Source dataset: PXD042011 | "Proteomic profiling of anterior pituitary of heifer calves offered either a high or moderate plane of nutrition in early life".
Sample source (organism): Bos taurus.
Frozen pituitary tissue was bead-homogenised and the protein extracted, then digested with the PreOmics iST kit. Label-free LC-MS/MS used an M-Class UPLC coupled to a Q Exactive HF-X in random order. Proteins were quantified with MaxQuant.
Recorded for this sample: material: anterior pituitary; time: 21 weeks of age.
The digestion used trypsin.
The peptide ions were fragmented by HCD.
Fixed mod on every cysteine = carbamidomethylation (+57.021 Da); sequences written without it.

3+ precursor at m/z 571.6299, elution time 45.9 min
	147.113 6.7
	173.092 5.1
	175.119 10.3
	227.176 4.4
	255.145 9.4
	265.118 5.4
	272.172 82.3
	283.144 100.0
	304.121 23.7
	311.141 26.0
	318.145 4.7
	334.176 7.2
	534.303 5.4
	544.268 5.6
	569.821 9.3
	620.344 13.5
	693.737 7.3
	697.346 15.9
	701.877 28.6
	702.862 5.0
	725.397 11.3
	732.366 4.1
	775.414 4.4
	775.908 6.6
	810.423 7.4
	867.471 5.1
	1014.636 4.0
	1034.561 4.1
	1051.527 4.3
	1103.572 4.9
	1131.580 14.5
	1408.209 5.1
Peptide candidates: {"YFYTAVSRPGLGEPR": "high, 99%"}
Mods: none; Calculated monoisotopic mass: 1711.8682 Da; Mass error: -0.2 ppm; Bonds covered: 8 of 14; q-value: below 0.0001; Precursor neutral mass: 1711.868 Da; Stretches of unproven order: V6-R8, P9-E13
Matched peaks: 173.092 is internal TA | 175.119 is y1 | 255.145 is y2-17 | 265.118 is internal YT | 272.172 is y2 | 283.144 is a2 | 311.141 is b2 | 534.303 is y10^2+ | 569.821 is y11^2+ | 620.344 is y12^2+ | 701.877 is y13^2+ | 725.397 is y7 | 775.414 is y14^2+ | 775.908 is y14^2+ M+1